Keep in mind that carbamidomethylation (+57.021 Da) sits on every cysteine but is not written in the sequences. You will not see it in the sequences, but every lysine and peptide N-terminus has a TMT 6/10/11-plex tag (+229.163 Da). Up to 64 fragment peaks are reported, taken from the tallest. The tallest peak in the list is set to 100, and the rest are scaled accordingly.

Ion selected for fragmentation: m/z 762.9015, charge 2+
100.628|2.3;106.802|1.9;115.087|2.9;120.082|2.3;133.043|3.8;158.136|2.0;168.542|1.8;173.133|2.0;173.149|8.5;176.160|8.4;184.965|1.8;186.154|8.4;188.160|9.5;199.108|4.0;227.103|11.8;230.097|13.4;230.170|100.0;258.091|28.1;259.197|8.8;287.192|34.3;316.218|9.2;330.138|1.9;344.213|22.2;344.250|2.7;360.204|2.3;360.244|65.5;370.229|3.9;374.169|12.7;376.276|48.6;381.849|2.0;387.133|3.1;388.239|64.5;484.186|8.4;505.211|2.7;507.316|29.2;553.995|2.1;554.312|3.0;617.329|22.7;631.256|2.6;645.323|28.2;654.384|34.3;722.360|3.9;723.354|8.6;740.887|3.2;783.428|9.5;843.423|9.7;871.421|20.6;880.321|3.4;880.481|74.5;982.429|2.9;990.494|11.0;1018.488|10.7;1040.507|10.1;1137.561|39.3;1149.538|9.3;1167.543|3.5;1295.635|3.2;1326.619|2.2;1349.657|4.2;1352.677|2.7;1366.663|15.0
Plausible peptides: {"GTPCPEFMK": "99%"}
Modifications: only the fixed ones; Calculated monoisotopic mass: 1523.7882 Da; Bonds covered: 8 of 8
Assignments: 120.082: immonium F; 133.043: immonium C(cam); 199.108: int(TP); 227.103: int(PE); 230.097: int(PC-28); 230.170: whole tag; 258.091: int(PC); 259.197: a1; 287.192: b1; 360.244: a2; 370.229: b2-18; 374.169: int(PEF); 376.276: y1; 387.133: int(CPE); 388.239: b2; 484.186: int(PCPE); 505.211: int(PEFM); 507.316: y2; 617.329: a4; 631.256: int(PCPEF); 645.323: b4; 654.384: y3; 783.428: y4; 843.423: a6; 871.421: b6; 880.481: y5; 990.494: a7; 1018.488: b7; 1040.507: y6; 1137.561: y7; 1149.538: b8

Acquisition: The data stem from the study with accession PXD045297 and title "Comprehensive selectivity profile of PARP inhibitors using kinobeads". The sample material stems from Homo sapiens. Conditions of this sample: material: lysate mix of HEK293, K-562, HepG2 cells and placenta; method: kinobeads pull-down, TMT labelled. The protease here was trypsin.